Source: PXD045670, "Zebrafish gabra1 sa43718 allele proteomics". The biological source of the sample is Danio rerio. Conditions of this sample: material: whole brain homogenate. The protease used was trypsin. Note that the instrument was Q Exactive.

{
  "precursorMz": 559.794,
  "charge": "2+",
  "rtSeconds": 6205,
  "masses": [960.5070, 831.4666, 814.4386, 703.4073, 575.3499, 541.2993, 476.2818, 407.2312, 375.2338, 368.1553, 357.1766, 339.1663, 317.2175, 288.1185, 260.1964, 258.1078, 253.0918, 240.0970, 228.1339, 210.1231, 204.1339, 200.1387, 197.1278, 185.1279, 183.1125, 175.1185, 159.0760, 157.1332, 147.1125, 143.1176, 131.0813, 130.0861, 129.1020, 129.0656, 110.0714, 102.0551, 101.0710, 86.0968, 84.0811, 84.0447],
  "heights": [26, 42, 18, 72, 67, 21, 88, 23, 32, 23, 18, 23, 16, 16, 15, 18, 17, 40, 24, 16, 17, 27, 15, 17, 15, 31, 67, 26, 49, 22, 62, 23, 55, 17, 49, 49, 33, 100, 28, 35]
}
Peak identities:
175.1185  y1 +R
375.2338  y3 +SL
476.2818  y4 +T
575.3499  y5 +V
703.4073  y6 +Q
831.4666  y7 +Q
960.5070  y8 +E
159.0760  b2 +SA
288.1185  b3 +E
814.4386  y7-17
407.2312  y7-18^2+
131.0813  a2
200.1387  int. QV-28
228.1339  int. QV
240.0970  int. EQ-18
258.1078  int. EQ
84.0447  Imm-E-18
86.0968  Imm-L/I
101.0710  Imm-Q
102.0551  Imm-E
Best candidate: SAEQQVTSLR (99%)
Monoisotopic mass: 1117.5728 Da
Explained intensity: 64%
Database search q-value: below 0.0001
Order taken from the database: S1-A2, S8-L9